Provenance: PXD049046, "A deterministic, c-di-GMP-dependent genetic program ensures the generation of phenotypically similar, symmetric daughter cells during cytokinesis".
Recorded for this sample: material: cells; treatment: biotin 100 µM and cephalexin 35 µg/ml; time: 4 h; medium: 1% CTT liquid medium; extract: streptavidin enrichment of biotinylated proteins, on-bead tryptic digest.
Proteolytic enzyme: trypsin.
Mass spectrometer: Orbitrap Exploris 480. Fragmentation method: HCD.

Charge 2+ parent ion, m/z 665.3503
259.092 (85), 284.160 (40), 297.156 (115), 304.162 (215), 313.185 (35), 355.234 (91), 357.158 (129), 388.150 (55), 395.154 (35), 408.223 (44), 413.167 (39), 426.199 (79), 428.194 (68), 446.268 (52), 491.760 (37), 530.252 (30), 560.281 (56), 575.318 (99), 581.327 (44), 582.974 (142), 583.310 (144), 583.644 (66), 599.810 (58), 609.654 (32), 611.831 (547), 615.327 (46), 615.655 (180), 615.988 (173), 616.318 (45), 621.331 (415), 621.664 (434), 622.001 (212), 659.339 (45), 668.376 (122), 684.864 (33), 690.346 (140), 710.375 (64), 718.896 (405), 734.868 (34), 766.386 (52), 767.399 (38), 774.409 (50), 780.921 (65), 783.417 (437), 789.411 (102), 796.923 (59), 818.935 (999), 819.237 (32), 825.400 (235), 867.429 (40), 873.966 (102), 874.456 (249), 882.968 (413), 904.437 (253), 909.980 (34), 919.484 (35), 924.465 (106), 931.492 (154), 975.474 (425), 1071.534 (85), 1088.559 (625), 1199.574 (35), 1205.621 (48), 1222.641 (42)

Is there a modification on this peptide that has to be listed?
No, none.

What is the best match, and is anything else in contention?
LQLADVDEATVR (prob. 90%)

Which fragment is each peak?
1088.56 = y10, 975.47 = y9, 904.44 = y8, 690.35 = y6, 789.41 = y7, 575.32 = y5, 355.23 = b3, 1071.53 = y10-NH3, 599.81 = y11-H2O²⁺, 446.27 = y4, 313.19 = int QLA

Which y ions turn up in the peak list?
y4, y5, y6, y7, y8, y9 and y10.

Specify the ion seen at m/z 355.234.
Identity of m/z 355.234: b3 - the first 3 residues (LQL), charge 1+.

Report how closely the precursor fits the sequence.
The theoretical value, m/z 665.3541, yields a relative error of -5.7 ppm.